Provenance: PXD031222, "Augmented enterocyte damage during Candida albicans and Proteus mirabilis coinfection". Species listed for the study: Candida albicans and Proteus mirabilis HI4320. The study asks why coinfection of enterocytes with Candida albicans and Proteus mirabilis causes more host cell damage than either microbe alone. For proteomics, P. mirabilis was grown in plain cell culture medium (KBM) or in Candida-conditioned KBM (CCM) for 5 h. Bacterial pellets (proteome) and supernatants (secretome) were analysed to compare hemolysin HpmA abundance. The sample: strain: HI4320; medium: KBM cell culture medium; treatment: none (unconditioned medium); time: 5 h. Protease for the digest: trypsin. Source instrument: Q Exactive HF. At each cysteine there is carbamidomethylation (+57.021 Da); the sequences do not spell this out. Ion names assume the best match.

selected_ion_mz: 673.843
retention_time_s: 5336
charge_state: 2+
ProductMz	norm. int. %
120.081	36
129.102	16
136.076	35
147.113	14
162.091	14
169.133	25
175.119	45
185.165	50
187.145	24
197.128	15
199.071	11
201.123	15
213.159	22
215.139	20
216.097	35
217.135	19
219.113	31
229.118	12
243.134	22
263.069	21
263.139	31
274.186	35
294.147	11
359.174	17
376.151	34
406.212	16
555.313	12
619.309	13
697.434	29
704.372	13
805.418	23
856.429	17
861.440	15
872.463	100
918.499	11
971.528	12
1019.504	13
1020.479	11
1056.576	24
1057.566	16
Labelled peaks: 175.119 [y1+ +R] | 872.463 [y7+] | 971.528 [y8+ +V] | 229.118 [b2+ +LD] | 376.151 [b3+ +M(ox)] | 201.123 [a2+]
Proposed peptide: LDM(ox)VPVECVIR 0.90
Mods: oxidation on M3
Molecular formula: C57H99N15O18S2
Explained intensity: 23%
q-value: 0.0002
Source protein: Phosphoribosylaminoimidazole-succinocarboxamide synthase (purC, B4EY76)
Residues: 84-94
Organism: Proteus mirabilis
Residues the ladder does not order: L1-D2, P5-I10